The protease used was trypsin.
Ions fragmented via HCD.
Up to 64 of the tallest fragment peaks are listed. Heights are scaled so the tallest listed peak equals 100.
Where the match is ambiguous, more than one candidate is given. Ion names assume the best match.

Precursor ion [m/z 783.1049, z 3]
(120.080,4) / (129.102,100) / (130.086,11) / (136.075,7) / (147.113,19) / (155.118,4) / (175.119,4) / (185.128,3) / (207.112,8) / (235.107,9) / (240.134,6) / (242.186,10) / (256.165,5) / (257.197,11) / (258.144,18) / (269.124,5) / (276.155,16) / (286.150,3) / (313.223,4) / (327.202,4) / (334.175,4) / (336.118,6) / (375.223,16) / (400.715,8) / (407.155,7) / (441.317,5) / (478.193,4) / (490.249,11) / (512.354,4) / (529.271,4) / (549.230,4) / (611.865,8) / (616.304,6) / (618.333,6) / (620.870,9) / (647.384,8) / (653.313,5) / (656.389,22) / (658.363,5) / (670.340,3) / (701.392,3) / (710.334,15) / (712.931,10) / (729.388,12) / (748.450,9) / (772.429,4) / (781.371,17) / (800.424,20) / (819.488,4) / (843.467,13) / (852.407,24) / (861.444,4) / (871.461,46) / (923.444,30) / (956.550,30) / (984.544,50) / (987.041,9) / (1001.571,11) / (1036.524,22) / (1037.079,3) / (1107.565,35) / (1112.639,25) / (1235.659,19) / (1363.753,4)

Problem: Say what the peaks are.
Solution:
mz,ion
147.113,y1
276.155,y2
375.223,y3
490.249,y4
653.313,y5
710.334,y6
781.371,y7
852.407,y8
923.444,y9
1036.524,y10
1107.565,y11
1235.659,y12
618.333,y12++
1363.753,y13
286.150,b2
529.271,b5
616.304,b6
729.388,b7
800.424,b8
400.715,b8++
871.461,b9
984.544,b10
1112.639,b11
620.870,b12++
656.389,b13++
712.931,b14++
748.450,b15++
819.488,b17++
987.041,b20++
129.102,y1-H2O
130.086,y1-NH3
258.144,y2-H2O
269.124,b2-NH3
611.865,b12-H2O++
647.384,b13-H2O++
701.392,a7
772.429,a8
843.467,a9
956.550,a10
185.128,internal-LA
242.186,internal-LK
256.165,internal-LAA
257.197,internal-KK
313.223,internal-ALK
327.202,internal-ALAA
336.118,internal-GYD
407.155,internal-AGYD
441.317,internal-ALKK
136.075,Imm-Y

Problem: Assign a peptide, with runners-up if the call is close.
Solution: ERSGVSLAALKKALAAAGYDVEK
Estimated confidence: fairly high

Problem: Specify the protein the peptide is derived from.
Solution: Histone H1.4 (H1-4, P10412), residues 53 to 75; number of other genes with the same peptide: 2.

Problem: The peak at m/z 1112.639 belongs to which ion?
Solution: m/z 1112.639 is assigned as b11, that is, the first 11 residues (ERSGVSLAALK), charge 1+.